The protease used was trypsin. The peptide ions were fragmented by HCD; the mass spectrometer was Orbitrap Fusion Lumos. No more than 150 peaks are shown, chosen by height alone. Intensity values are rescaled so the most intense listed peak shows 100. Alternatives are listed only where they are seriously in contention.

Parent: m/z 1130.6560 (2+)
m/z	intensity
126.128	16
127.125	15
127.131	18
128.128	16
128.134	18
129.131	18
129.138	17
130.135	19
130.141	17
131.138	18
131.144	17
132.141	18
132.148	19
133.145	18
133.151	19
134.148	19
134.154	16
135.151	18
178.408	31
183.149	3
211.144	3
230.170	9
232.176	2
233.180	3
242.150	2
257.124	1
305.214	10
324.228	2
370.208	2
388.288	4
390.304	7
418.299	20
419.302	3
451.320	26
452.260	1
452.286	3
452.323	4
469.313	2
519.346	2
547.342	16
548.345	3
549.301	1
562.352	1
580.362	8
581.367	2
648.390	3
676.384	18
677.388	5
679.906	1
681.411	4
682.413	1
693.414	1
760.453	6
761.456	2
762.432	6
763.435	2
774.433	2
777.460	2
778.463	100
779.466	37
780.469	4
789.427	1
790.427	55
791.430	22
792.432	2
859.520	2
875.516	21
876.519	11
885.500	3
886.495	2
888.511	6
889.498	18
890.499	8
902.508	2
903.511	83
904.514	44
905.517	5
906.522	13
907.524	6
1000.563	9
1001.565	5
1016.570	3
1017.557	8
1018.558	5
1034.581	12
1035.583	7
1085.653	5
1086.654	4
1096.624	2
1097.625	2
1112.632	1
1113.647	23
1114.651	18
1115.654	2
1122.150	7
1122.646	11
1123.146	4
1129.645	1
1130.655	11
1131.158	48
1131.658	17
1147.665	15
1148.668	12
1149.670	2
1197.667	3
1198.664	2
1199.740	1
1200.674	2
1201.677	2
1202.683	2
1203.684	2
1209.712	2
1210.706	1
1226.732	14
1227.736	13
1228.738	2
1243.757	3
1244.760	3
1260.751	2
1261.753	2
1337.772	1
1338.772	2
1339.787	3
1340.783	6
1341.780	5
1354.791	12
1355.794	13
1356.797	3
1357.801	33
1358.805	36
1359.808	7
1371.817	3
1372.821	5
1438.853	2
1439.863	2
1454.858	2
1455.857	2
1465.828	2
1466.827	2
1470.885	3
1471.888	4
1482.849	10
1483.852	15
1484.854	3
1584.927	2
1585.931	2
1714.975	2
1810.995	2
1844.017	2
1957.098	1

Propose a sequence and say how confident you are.
  [+304.2071]-LEENLPILQQPTEK[+304.2071] [0.99]

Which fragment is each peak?
reporter 126.128; reporter 127.125; reporter 127.131; reporter 128.128; reporter 128.134; reporter 129.131; reporter 129.138; reporter 130.135; reporter 130.141; reporter 131.138; reporter 131.144; reporter 132.141; reporter 132.148; reporter 133.145; reporter 133.151; reporter 134.148; reporter 134.154; reporter 135.151; int. LP-CO 183.149; int. LP 211.144; int. LQ 242.150; int. QQ 257.124; intact tag 305.214; int. LPI 324.228; int. LQQ 370.208; a1 390.304; b1 418.299; b1 iso1 419.302; y1 451.320; int. PILQ 452.286; y1 iso1 452.323; a2 519.346; b2 547.342; b2 iso1 548.345; y2-H2O 562.352; y2 580.362; y2 iso1 581.367; a3 648.390; b3 676.384; b3 iso1 677.388; y3 681.411; y3 iso1 682.413; y4-H2O 760.453; y4-H2O iso1 761.456; a4 762.432; a4 iso1 763.435; y4 778.463; y4 iso1 779.466; y4 iso2 780.469; b4 790.427; b4 iso1 791.430; b4 iso2 792.432; a5 875.516; a5 iso1 876.519; b5-H2O 885.500; y5-H2O 888.511; y5-NH3 889.498; y5-NH3 iso1 890.499; b5 903.511; b5 iso1 904.514; b5 iso2 905.517; y5 906.522; y5 iso1 907.524; b6 1000.563; b6 iso1 1001.565; y6-H2O 1016.570; y6-NH3 1017.557; y6-NH3 iso1 1018.558; y6 1034.581; y6 iso1 1035.583; a7 1085.653; a7 iso1 1086.654; b7-NH3 1096.624; b7-NH3 iso1 1097.625; b7 1113.647; b7 iso1 1114.651; b7 iso2 1115.654; parent-NH3²⁺ 1122.150; parent-NH3²⁺ iso1 1122.646; parent-NH3²⁺ iso2 1123.146; parent²⁺ 1130.655; y7 1147.665; y7 iso1 1148.668; y7 iso2 1149.670; b8-NH3 1209.712; b8-NH3 iso1 1210.706; b8 1226.732; b8 iso1 1227.736; b8 iso2 1228.738; y8 1260.751; y8 iso1 1261.753; b9-NH3 1337.772; b9-NH3 iso1 1338.772; y9-H2O 1339.787; y9-NH3 1340.783; y9-NH3 iso1 1341.780; b9 1354.791; b9 iso1 1355.794; b9 iso2 1356.797; y9 1357.801; y9 iso1 1358.805; y9 iso2 1359.808; a10 1454.858; a10 iso1 1455.857; b10-NH3 1465.828; b10-NH3 iso1 1466.827; y10 1470.885; y10 iso1 1471.888; b10 1482.849; b10 iso1 1483.852; b10 iso2 1484.854; y11 1584.927; y11 iso1 1585.931

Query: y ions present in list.
y1, y2, y3, y4, y5, y6, y7, y8, y9, y10 and y11.

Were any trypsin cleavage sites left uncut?
Zero missed sites.

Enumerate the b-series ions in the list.
b1, b2, b3, b4, b5, b6, b7, b8, b9 and b10.